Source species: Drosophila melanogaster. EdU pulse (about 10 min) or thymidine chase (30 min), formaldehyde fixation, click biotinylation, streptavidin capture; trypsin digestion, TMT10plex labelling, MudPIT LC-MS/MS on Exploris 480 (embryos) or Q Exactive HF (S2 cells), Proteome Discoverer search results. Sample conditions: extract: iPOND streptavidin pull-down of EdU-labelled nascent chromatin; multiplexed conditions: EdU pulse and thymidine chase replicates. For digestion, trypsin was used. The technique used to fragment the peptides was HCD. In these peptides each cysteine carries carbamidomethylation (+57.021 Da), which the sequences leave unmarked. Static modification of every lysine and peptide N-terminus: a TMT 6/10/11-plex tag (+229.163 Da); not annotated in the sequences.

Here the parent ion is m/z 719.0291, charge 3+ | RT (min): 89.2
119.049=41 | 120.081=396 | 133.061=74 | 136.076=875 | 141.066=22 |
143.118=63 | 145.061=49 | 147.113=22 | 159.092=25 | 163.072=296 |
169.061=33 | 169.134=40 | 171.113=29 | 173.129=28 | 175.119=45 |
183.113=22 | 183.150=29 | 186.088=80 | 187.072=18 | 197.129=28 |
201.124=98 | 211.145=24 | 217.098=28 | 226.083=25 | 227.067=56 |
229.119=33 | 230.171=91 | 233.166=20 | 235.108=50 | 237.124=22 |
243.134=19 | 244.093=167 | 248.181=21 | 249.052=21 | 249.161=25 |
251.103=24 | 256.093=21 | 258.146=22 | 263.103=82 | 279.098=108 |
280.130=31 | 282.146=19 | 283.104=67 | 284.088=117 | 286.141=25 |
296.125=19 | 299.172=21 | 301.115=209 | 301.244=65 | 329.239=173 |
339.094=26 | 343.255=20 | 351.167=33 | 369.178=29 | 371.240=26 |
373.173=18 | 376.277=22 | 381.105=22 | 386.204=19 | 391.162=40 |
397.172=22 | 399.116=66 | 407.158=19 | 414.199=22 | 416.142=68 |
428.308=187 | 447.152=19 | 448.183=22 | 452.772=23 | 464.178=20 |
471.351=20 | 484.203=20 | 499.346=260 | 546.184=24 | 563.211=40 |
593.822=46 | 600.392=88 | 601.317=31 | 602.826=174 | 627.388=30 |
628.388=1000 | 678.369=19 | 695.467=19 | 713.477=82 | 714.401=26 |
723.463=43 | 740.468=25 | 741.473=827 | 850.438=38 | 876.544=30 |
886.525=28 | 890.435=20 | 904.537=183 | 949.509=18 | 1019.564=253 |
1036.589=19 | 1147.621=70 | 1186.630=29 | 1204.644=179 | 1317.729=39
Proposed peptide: VVAELYDQGIFDQGDLSG
Chance of being right: 99%
Not ruled out: none close
Mods: only the fixed ones; Calculated mass: 2154.0684 Da; Intensity explained: 79%; Bond coverage: 11 of 17; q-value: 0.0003; Taxon: Drosophila melanogaster; Neutral mass: 2154.065 Da
Marked peaks: 628.388: b4, 136.076: imm(Y), 741.473: b5, 120.081: imm(F), 163.072: y2, 499.346: b3, 1019.564: b7, 301.115: internal-DQG, 428.308: b2, 904.537: b6, 1204.644: b9, 329.239: b1, 244.093: internal-DQ, 279.098: internal-YD, 201.124: internal-LS, 230.171: cleaved tag, 600.392: a4, 713.477: a5, 263.103: internal-FD, 186.088: internal-QG, 1147.621: b8, 416.142: internal-DQGD, 301.244: a1, 143.118: internal-VA-CO, 235.108: internal-FD-CO, 145.061: y2-H2O, 723.463: b5-H2O, 391.162: internal-FDQ, 1317.729: b10, 229.119: internal-DL, 876.544: a6, 171.113: internal-VA, 1186.630: b9-H2O, 173.129: internal-LS-CO, 886.525: b6-H2O, 286.141: internal-GDL, 251.103: internal-YD-CO, 258.146: y3-H2O, 183.113: internal-LS-H2O, 414.199: internal-DQGI, 448.183: internal-FDQG, 299.172: internal-QGI, 464.178: internal-YDQG, 471.351: a3, 243.134: internal-EL, 407.158: internal-YDQ, 373.173: y4-H2O